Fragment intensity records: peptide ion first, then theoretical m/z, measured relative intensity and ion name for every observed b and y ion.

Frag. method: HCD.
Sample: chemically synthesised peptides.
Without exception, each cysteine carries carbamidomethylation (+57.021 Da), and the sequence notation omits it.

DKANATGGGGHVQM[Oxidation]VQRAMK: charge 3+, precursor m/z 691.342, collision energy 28
147.11 9 y1
244.13 36 b2
315.17 27 b3
483.72 18 b11++
500.25 9 b5
736.37 45 y14++
786.89 82 y15++
822.41 45 y16++
879.43 91 y17++
914.95 100 y18++

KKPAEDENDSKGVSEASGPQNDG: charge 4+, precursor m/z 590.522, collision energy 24
129.10 11 b2++
191.07 55 y2
305.11 58 y3
399.70 8 b7++
466.90 11 b13+++
514.24 11 b9++
530.22 11 y5
538.93 16 b15+++
562.60 47 b16+++
591.61 34 b17+++
610.62 74 b18+++
642.97 34 b19+++
685.66 95 b20+++
699.85 21 b13++
723.67 37 b21+++
743.36 8 b14++
807.88 26 b15++
843.40 53 b16++
886.92 37 b17++
915.43 100 b18++
1027.98 13 b20++

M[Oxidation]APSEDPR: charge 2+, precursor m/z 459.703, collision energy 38
175.12 12 y1
219.08 6 b2
272.17 100 y2
603.27 3 y5
700.33 11 y6

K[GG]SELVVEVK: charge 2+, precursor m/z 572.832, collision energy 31
147.11 59 y1
246.18 100 y2
330.18 26 b2
375.22 44 y3
385.72 2 b6++
450.25 2 b7++
459.22 21 b3
474.29 63 y4
572.30 20 b4
671.37 35 b5
686.44 37 y6
770.44 22 b6
815.49 68 y7
899.48 28 b7
902.52 78 y8
998.55 8 b8

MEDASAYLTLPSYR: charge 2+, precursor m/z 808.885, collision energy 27
175.12 5 y1
261.09 19 b2
338.18 1 y2
376.12 33 b3
425.21 3 y3
447.15 13 b4
522.27 100 y4
534.19 8 b5
605.22 11 b6
635.35 33 y5
736.40 70 y6
768.29 7 b7
849.48 62 y7
881.37 4 b8
982.42 4 b9
1012.55 74 y8
1083.58 38 y9
1095.50 2 b10
1170.62 40 y10
1241.65 10 y11
1356.68 22 y12
1485.72 2 y13

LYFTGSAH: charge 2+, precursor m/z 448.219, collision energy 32
156.08 100 y1
227.11 29 y2
277.15 20 b2
371.17 29 y4
472.22 34 y5
619.28 68 y6
782.35 30 y7

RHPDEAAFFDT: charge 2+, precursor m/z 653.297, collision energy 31
120.07 9 y1
294.17 18 b2
318.15 6 b5++
353.67 21 b6++
382.16 5 y3
389.19 46 b7++
462.72 26 b8++
506.25 14 b4
536.25 7 b9++
593.77 24 b10++
635.29 9 b5
706.33 25 b6
777.36 100 b7
924.43 77 b8
1071.50 15 b9
1186.53 6 b10

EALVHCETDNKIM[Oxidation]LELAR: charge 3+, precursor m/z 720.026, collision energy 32
175.12 32 y1
201.09 77 b2
246.16 11 y2
314.17 78 b3
359.24 30 y3
374.70 2 y6++
413.24 10 b4
431.25 9 y7++
488.28 31 y4
495.29 19 y8++
550.30 20 b5
552.32 45 y9++
601.37 51 y5
609.83 2 y10++
660.35 14 y11++
705.84 16 b12++
710.33 10 b6
724.87 11 y12++
748.40 100 y6
779.36 3 b13++
804.89 60 y13++
839.37 11 b7
861.49 62 y7
873.42 74 y14++
922.95 20 y15++
940.42 5 b8
979.50 7 y16++
992.48 10 b17++
1055.45 25 b9
1103.62 8 y9
1169.49 14 b10
1297.58 3 b11

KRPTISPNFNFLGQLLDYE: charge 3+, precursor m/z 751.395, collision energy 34
148.06 82 y1
242.16 2 b4++
285.20 12 b2
311.12 100 y2
426.15 8 y3
447.76 6 b8++
521.30 6 b9++
539.23 4 y4
578.32 18 b10++
596.39 12 b5
651.85 45 b11++
683.42 12 b6
708.39 35 b12++
736.90 18 b13++
800.93 69 b14++
857.48 41 b15++
894.52 6 b8
914.02 10 b16++
971.53 45 b17++
1041.58 4 b9
1155.63 6 b10
1302.70 4 b11
1415.78 2 b12

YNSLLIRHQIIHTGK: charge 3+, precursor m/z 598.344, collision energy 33
147.11 17 y1
204.13 15 y2
278.11 38 b2
305.18 33 y3
365.15 13 b3
442.24 27 y4
499.28 2 b8++
545.32 9 y9++
555.32 15 y5
563.31 6 b9++
601.86 31 y10++
619.85 4 b10++
658.40 52 y11++
668.41 6 y6
676.40 3 b11++
714.94 29 y12++
758.46 100 y13++
796.47 4 y7
815.48 53 y14++
860.50 2 b7
933.53 5 y8
997.56 3 b8